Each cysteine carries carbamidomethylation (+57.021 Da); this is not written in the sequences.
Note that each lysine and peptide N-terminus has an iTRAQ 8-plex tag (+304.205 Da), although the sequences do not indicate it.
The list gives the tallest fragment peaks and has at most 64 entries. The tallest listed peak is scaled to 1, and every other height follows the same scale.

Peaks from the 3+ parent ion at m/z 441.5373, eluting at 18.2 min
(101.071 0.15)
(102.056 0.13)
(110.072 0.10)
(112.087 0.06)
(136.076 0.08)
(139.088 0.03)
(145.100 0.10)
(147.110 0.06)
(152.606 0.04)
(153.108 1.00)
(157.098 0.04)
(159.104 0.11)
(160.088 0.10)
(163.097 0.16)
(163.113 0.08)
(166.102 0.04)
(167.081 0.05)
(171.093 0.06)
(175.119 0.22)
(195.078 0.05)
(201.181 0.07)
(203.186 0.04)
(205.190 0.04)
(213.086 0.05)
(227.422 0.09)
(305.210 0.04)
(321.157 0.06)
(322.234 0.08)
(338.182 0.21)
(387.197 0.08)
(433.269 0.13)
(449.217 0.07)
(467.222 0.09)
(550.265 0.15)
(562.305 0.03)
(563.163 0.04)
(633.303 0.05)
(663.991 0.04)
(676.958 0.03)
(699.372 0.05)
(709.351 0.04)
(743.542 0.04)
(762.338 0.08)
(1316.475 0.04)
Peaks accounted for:
175.119 → y1
338.182 → y2
467.222 → y3
433.269 → b1
562.305 → b2
709.351 → b3
321.157 → y2-NH3
449.217 → y3-H2O
101.071 → immonium Q
102.056 → immonium E
112.087 → immonium R-NH3
136.076 → immonium Y
305.210 → cleaved tag
Suggested sequence: QEM(ox)M(ox)EYR
Match probability: 99%
Modified residues: oxidation on M3 and oxidation on M4
Calculated mass: 1321.5949 Da
Order taken from the database: none

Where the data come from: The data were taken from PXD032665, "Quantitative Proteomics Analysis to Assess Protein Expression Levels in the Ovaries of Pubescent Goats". Biological source: Capra hircus. Sample details: strain: Anhui white goat; material: ovary; itraq mix: prepubertal and pubertal ovaries. Enzyme used for proteolysis: trypsin. Data acquired on Q Exactive HF.